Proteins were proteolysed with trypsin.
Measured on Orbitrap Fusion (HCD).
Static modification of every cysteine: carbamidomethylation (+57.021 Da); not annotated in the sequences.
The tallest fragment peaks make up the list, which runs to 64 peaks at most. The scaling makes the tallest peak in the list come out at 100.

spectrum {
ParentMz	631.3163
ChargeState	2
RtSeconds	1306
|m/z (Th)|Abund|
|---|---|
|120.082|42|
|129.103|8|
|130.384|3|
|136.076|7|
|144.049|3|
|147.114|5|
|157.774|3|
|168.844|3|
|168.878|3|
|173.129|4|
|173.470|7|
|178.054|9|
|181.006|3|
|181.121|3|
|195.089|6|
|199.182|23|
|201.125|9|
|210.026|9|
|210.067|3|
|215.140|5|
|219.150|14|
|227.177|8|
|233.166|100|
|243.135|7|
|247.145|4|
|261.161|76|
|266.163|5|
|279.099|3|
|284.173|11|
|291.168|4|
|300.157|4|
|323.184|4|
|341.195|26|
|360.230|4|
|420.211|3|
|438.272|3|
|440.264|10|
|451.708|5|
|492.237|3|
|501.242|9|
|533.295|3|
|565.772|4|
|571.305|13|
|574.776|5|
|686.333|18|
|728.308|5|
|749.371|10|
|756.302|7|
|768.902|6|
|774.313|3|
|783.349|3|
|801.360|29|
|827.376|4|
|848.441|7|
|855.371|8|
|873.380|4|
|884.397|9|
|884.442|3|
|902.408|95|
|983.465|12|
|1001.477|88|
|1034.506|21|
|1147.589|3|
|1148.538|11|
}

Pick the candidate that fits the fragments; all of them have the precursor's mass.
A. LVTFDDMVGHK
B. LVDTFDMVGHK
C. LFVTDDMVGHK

LFVTDDMVGHK (C).

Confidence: 0.99
Peaks accounted for: immonium F = 120.082 | y1-H2O = 129.103 | y1 = 147.114 | int VT-CO = 173.129 | int GH = 195.089 | int VT = 201.125 | int FV-CO = 219.150 | a2 = 233.166 | int FV = 247.145 | b2 = 261.161 | y2-H2O = 266.163 | y2 = 284.173 | y3-H2O = 323.184 | y3 = 341.195 | b3 = 360.230 | y4 = 440.264 | y8++ = 451.708 | y9-H2O++ = 492.237 | y9++ = 501.242 | y10-H2O++ = 565.772 | y5 = 571.305 | y10++ = 574.776 | y6 = 686.333 | y7-H2O = 783.349 | y7 = 801.360 | y8-H2O = 884.397 | y8 = 902.408 | y9-H2O = 983.465 | y9 = 1001.477 | y10 = 1148.538